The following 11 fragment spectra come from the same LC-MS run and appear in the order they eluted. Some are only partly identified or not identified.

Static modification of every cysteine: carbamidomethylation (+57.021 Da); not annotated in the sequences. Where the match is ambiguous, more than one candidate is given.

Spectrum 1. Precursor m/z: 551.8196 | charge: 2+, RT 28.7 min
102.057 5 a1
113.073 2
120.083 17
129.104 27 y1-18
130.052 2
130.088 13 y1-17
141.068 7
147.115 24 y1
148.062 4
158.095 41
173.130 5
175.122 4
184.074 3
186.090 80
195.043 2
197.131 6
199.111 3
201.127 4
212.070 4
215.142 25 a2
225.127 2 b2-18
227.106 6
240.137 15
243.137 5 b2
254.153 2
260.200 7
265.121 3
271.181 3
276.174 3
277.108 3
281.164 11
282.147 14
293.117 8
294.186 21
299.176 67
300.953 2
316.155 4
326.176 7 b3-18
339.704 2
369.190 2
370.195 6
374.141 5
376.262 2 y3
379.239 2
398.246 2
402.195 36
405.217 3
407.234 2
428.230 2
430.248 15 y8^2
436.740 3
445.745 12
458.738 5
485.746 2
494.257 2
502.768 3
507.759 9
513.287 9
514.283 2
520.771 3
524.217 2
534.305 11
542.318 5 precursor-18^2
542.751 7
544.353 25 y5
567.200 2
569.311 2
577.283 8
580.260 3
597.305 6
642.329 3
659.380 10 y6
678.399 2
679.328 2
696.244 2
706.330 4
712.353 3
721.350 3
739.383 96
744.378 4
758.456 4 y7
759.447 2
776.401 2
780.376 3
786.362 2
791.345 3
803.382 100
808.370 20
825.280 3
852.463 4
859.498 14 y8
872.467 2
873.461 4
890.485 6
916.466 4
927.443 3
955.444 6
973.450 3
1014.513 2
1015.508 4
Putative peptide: EITVDPATKK via the M+1 peak
Conf.: 0.98
PTMs: none; Source protein: Trehalose operon repressor (treR, A0A4R9CMS8); Observed mass: 1101.625 Da (M+1 peak)

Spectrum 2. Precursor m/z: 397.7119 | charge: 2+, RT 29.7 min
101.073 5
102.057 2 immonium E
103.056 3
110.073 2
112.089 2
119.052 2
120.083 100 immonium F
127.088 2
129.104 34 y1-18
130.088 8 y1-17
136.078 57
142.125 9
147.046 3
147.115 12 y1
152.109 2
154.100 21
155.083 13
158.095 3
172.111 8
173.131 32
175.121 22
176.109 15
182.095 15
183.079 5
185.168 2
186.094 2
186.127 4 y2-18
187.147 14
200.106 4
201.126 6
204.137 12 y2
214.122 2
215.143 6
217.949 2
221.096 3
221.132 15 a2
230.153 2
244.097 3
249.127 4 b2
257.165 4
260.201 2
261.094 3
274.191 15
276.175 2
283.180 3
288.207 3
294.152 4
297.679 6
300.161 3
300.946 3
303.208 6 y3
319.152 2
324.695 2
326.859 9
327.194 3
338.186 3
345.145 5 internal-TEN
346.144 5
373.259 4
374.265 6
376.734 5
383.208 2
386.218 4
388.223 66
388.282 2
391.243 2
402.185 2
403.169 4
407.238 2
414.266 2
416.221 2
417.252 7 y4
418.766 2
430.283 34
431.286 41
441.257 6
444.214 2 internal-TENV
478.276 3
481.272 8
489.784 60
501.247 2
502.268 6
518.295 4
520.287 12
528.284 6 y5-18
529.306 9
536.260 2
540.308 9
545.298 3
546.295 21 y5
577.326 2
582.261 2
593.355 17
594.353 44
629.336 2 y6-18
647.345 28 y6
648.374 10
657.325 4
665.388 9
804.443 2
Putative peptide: FTENVGK
Conf.: 0.95
PTMs: none; Observed mass: 793.409 Da

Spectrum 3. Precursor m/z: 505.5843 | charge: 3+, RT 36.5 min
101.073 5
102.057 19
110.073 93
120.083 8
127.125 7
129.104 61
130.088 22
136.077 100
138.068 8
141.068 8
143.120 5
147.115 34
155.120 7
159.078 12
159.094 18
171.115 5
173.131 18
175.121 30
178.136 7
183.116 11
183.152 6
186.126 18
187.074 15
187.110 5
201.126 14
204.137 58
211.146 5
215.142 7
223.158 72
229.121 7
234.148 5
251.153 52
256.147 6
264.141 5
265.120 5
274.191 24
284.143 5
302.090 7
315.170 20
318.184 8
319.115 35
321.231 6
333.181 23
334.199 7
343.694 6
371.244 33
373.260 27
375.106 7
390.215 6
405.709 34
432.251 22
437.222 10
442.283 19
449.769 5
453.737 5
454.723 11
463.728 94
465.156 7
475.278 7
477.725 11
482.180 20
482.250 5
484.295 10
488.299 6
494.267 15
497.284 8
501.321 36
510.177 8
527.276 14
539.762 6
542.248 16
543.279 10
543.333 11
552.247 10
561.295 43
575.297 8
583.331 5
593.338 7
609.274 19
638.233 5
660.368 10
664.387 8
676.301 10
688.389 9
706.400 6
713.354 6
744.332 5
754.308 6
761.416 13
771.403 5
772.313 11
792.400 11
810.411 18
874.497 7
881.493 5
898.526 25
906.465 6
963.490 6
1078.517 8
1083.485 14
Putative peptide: no reliable match
Observed mass: 1513.731 Da

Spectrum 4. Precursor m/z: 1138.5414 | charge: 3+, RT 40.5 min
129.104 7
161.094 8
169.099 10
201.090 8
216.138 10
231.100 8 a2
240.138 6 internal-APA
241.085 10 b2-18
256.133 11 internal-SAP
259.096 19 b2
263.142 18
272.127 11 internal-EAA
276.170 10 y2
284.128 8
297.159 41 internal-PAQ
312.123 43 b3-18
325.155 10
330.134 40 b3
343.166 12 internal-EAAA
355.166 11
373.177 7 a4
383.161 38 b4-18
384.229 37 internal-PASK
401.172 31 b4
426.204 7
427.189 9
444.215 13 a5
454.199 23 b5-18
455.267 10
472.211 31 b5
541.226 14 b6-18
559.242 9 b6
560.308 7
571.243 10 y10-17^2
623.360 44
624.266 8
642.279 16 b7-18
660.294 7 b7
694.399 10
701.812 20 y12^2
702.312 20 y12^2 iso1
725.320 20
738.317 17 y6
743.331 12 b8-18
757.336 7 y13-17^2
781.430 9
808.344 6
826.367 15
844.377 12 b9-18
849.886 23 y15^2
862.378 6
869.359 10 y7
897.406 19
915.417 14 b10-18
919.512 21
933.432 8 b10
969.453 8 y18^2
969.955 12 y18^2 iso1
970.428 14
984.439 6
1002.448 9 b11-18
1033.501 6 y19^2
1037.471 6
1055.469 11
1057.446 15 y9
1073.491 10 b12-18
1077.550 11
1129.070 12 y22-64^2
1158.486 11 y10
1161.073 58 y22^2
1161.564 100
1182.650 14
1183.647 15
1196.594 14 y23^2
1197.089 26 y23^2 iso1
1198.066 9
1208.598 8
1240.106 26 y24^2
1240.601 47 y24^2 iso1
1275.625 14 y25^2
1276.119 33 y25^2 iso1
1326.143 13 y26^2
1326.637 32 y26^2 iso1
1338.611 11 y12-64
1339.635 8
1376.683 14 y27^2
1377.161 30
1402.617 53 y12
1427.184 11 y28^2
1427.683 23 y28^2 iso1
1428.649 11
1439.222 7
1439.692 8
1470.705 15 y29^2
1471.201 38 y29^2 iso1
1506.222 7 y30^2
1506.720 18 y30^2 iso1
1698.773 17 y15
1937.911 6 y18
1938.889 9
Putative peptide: EEAAASTTTASAPASKPAAPAQPFTSTMGEM[+15.9949]ETR via the M+2 peak
Conf.: 0.98
PTMs: oxidation on M31; Source protein: Dihydrolipoamide acetyltransferase component of pyruvate dehydrogenase complex (CKN69_11240, A0A7Z8G3R1); Observed mass: 3412.602 Da (M+2 peak)

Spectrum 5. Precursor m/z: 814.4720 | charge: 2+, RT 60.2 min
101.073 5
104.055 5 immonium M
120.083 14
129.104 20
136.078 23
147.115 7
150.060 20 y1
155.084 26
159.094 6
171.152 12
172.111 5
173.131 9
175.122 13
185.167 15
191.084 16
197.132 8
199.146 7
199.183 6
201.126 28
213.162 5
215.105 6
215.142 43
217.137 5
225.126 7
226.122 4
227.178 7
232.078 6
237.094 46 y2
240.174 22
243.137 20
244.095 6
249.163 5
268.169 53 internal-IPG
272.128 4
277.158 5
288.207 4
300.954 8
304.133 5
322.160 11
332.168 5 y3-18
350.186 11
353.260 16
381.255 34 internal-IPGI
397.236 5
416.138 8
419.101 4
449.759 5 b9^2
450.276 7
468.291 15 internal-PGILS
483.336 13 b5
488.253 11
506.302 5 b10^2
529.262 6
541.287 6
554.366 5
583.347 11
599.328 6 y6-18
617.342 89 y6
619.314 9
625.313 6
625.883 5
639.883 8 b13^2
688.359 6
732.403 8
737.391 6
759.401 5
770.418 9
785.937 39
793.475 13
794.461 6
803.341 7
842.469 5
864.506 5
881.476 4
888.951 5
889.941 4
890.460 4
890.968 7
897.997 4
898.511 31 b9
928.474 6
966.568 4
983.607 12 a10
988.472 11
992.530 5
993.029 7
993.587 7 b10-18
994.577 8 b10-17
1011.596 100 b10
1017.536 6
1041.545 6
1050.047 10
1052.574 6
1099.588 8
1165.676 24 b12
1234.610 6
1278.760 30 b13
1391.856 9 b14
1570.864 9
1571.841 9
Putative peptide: KIAGIATNEIPGILSM
Conf.: 0.99
PTMs: none; Observed mass: 1626.929 Da

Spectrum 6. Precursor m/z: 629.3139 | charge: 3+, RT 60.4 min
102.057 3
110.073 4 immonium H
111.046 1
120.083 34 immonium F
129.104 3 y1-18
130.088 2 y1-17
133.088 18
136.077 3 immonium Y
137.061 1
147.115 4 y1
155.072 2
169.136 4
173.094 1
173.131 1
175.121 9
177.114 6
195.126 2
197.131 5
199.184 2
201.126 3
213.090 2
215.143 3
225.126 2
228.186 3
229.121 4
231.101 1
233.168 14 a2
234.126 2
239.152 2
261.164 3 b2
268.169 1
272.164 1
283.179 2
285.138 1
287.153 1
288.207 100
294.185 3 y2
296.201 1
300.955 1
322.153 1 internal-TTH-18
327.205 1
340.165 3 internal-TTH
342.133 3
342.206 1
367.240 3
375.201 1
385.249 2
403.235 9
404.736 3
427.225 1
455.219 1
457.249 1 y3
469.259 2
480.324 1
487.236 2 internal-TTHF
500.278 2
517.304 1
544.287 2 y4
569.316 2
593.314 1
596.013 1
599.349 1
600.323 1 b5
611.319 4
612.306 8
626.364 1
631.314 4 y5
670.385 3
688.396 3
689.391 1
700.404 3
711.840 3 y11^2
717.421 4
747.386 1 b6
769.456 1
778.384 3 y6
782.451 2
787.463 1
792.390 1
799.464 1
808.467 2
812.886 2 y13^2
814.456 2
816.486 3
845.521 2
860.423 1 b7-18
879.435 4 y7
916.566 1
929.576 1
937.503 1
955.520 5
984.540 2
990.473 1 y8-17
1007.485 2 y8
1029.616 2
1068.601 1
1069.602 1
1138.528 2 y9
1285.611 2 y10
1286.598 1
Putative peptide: FLTTHFMQTFSSYFK via the M+1 peak
Conf.: 0.99
PTMs: none; Source protein: Mga helix-turn-helix domain-containing protein (CKN69_03210, A0A7Z8D0V1); Observed mass: 1884.920 Da (M+1 peak)

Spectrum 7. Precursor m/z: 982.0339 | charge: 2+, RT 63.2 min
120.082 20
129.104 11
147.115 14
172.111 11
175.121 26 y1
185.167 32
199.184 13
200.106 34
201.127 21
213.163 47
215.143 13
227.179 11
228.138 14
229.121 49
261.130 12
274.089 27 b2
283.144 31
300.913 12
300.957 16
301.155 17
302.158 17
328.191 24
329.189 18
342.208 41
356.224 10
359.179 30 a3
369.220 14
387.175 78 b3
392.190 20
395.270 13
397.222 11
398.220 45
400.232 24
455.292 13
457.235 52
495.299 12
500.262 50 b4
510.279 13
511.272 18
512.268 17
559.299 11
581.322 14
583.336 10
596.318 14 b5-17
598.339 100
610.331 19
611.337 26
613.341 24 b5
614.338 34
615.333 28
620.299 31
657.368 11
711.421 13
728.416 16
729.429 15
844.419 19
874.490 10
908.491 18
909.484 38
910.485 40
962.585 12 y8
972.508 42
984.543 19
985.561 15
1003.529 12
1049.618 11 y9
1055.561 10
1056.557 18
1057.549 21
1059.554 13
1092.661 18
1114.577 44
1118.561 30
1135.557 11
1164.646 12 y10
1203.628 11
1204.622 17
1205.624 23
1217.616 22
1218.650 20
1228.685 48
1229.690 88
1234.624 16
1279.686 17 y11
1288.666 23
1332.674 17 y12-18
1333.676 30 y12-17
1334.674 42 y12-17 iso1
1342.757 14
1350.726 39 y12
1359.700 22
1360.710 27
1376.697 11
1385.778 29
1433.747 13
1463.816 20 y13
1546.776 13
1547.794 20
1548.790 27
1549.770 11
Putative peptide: [+27.9949]-MNILIADDSPEIVHIVR
Conf.: 0.85
Also possible: anything else, probability 0.15
PTMs: formylation on the N-terminus; Source protein: DNA-binding response regulator (CKN69_04485, A0A7Z8CZP6); Observed mass: 1962.053 Da

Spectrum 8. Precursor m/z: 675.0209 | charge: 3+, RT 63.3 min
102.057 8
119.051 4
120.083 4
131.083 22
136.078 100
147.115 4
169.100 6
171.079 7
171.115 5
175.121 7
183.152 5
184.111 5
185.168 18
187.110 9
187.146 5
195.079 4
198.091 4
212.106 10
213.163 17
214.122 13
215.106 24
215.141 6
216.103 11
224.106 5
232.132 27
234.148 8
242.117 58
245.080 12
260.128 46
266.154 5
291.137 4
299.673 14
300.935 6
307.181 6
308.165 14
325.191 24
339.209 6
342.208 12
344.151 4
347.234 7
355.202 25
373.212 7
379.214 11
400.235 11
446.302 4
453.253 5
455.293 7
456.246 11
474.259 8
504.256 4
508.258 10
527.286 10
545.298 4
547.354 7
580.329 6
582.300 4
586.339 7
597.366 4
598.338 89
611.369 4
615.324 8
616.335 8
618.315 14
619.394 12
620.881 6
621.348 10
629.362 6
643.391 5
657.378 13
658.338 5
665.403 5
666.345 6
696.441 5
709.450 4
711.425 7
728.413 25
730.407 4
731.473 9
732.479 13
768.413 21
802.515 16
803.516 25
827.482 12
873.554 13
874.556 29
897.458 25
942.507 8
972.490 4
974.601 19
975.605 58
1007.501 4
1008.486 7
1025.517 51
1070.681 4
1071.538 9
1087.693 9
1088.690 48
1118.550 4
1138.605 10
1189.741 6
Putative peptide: not identified
Observed mass: 2022.041 Da

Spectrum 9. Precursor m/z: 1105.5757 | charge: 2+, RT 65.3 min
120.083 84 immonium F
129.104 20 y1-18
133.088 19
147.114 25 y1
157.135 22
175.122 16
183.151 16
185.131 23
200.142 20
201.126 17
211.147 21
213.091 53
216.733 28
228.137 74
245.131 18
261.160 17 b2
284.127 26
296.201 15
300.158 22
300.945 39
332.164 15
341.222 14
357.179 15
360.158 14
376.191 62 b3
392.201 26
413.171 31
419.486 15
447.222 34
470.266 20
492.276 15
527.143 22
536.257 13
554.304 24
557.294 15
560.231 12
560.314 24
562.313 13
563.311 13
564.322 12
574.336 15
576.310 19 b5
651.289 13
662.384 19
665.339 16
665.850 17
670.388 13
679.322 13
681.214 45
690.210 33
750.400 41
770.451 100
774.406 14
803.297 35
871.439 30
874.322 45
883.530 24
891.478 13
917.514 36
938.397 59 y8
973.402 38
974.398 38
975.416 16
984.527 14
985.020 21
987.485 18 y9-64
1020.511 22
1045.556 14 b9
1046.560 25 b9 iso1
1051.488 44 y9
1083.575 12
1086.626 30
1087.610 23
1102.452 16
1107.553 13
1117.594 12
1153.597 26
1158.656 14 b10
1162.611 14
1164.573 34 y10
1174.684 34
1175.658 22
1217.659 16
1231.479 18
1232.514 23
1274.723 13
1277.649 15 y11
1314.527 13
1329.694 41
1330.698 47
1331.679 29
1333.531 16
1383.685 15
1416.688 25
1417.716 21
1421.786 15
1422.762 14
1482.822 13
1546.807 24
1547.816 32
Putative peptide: LFDISLDQLILGDEQM[+15.9949]TNK via the M+1 peak
Conf.: 0.90
PTMs: oxidation on M16; Observed mass: 2209.137 Da (M+1 peak)

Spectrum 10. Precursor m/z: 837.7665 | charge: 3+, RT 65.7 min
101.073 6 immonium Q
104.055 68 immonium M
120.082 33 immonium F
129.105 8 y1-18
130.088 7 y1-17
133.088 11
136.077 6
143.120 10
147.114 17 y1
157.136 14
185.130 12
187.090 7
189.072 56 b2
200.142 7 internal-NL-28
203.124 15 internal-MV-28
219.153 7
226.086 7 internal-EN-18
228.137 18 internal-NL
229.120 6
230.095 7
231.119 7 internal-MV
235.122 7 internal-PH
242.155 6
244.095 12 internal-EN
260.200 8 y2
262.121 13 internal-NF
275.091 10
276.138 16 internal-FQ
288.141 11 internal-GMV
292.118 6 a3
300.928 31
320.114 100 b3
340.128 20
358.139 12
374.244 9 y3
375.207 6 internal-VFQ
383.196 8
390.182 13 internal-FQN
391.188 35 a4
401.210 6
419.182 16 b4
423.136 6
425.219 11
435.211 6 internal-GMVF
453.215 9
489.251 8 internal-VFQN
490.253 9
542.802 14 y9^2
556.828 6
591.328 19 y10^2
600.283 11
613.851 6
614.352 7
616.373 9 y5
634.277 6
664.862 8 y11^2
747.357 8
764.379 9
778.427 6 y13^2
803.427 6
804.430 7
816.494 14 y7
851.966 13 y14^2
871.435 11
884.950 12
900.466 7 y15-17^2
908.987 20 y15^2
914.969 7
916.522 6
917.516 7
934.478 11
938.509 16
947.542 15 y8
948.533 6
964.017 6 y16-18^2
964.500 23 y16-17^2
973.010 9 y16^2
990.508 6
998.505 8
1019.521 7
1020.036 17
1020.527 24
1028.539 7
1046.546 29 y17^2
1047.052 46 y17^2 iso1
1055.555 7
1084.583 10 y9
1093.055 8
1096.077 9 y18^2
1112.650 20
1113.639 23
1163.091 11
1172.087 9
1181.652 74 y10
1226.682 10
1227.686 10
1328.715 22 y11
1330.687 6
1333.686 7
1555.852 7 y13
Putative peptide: MGMVFQNFNLFPHMTVLENLK via the M+1 peak
Conf.: 0.99
PTMs: none; Observed mass: 2510.278 Da (M+1 peak)

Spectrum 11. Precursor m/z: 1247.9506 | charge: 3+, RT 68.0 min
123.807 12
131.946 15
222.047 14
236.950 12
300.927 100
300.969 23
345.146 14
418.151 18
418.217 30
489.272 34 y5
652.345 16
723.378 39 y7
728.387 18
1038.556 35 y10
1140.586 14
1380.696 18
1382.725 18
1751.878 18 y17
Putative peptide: NTYGTGCFILM[+15.9949]NTGEEAINSDNGLITTIAYGIDGK via the M+2 peak
Conf.: 0.50
Also possible: anything else, probability 0.50
Observed mass: 3740.830 Da (M+2 peak)

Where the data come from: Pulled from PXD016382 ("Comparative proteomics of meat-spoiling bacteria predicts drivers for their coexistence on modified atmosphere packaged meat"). Experimental condition: material: bacterial cells; medium: meat simulation medium; time: exponential growth phase. Digest: trypsin. The measurements used Q Exactive HF-X as the mass spectrometer and HCD for fragmentation.